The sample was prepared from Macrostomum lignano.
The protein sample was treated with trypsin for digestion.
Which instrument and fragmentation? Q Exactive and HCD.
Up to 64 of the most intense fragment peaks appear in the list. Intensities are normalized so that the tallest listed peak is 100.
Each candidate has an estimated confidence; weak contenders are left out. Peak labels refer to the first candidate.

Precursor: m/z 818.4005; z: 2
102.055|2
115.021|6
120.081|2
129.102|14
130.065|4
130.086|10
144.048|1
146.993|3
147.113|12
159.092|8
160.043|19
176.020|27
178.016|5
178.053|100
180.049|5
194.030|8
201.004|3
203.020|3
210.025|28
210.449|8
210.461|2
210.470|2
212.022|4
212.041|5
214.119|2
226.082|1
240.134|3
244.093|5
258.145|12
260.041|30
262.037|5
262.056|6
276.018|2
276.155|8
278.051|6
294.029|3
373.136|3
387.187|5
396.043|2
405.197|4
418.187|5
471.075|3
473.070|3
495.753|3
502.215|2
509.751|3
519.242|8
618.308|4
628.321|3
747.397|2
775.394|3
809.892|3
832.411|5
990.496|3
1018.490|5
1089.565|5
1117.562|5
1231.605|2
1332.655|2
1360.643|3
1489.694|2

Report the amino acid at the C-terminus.
Lysine, symbol K.

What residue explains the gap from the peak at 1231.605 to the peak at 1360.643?
The distance between the peaks is 129.038, which fits the residue mass of glutamate (E), 129.043.

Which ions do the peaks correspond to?
129.10,y1-H2O
258.15,y2-H2O
147.11,y1
130.09,y1-NH3
159.09,immonium W
276.16,y2
519.24,y4
1018.49,b8
832.41,b7
418.19,b3
387.19,y3-H2O
1089.57,a9
1117.56,b9
405.20,y3
618.31,y5
628.32,b5
509.75,b8++
1360.64,b11
809.89,precursor-NH3++
373.14,int NEE
990.50,a8
775.39,b6
120.08,immonium F
102.06,immonium E
502.22,y4-NH3
1231.61,b10
1489.69,b12
1332.66,a11
747.40,a6

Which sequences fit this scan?
C[Carbamidomethyl]TRPIFGWVNEEK
Conf.: 99%

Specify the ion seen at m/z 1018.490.
The peak at m/z 1018.490 is assigned to b8, which represents the first 8 residues (CTRPIFGW), charge 1+.